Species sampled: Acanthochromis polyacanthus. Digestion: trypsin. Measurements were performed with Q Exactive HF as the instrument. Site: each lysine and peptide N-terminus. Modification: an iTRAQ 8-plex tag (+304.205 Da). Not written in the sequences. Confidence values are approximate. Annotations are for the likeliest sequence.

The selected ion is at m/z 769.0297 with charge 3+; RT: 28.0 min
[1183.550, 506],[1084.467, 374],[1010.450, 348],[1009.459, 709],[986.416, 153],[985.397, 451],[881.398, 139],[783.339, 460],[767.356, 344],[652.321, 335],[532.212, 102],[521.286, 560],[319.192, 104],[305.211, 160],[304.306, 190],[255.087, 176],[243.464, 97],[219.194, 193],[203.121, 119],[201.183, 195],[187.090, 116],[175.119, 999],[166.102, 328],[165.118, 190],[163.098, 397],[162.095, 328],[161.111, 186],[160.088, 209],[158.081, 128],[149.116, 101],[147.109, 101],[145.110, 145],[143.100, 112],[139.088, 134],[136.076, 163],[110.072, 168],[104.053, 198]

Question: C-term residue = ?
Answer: Arginine [R].

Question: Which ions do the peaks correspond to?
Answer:
  104.05 immonium M
  136.08 immonium Y
  175.12 y1
  305.21 intact tag
  521.29 b2
  532.21 y4-17
  652.32 b3
  767.36 b4
  783.34 y6
  881.40 b5
  985.40 y8
  1009.46 b6
  1084.47 y9
  1183.55 y10

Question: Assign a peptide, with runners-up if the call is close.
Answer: TDMDNQIVVSDYAQMDR
Est. probability: 99%
Other contenders: nothing close

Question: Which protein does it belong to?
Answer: T-complex protein 1 subunit delta (A0A3Q1EC66), residues 255 to 271; number of other genes with the same peptide: 1.

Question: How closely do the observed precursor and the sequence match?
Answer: Expected m/z 769.0296; deviation +0.2 ppm.

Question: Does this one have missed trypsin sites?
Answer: No.